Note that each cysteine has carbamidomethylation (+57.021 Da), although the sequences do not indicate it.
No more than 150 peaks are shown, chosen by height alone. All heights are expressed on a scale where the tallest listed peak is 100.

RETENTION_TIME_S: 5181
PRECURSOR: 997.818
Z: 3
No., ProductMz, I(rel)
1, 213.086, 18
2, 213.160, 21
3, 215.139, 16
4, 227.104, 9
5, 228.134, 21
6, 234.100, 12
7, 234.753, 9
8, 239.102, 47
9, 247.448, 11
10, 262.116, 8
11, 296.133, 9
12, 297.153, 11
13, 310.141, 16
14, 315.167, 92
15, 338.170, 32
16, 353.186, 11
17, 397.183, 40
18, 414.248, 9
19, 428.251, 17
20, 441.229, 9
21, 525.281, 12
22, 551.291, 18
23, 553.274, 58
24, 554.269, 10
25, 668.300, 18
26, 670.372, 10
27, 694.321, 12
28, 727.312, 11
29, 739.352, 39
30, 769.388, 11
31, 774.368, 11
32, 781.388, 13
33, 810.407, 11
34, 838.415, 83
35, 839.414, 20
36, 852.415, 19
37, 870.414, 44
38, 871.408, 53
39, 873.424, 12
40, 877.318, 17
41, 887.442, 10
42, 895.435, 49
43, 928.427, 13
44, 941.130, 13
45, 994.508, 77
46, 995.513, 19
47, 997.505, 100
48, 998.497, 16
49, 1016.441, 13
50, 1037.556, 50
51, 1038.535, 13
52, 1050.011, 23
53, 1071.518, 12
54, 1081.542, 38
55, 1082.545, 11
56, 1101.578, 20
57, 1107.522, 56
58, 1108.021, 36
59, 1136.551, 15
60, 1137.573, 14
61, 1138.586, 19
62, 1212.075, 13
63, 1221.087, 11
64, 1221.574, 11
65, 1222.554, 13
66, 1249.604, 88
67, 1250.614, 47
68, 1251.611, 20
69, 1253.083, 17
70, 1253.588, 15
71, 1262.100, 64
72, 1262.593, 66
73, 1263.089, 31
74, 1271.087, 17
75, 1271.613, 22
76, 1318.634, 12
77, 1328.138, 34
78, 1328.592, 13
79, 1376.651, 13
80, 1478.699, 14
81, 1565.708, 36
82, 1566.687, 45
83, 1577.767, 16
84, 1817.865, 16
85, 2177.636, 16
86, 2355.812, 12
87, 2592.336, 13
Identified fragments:
| m/z | ion |
|---|---|
| 239.10 | y2 |
| 296.13 | b3 |
| 338.17 | y3 |
| 397.18 | b4 |
| 553.27 | b6 |
| 739.35 | b7 |
| 810.41 | y15-H2O++ |
| 838.42 | b8 |
| 839.41 | b8 isotope |
| 895.44 | b9 |
| 928.43 | b19++ |
| 994.51 | b10 |
| 995.51 | b10 isotope |
| 1050.01 | b21++ |
| 1081.54 | b11 |
| 1082.55 | b11 isotope |
| 1107.52 | b22++ |
| 1108.02 | b22++ isotope |
| 1136.55 | y10 |
| 1138.59 | b12 |
| 1212.08 | b24-NH3++ |
| 1262.10 | b25-H2O++ |
| 1262.59 | b25-H2O++ isotope |
| 1263.09 | b25-H2O++ 2nd isotope |
| 1271.09 | b25++ |
| 1318.63 | b26-H2O++ |
Best candidate: GTHTGVWVGVSGSETSEALSRDPETLVGY 99%
Modified residues: none
Monoisotopic mass: 2990.4258 Da
Intensity explained: 41%
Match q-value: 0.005
Protein: Fatty acid synthase (FASN, P49327)
Location: 102-130
Specificity: one end was not made by the enzyme
Residues the ladder does not order: G1-H3, G5-V6, S13-L19, S20-R21, P23-T25, G28-Y29

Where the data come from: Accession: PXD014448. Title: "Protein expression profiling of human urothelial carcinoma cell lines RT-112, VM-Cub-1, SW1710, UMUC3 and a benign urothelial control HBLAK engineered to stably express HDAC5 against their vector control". Sample organism: Homo sapiens. Cleavage enzyme: trypsin. Acquisition details: instrument Q Exactive, fragmentation HCD.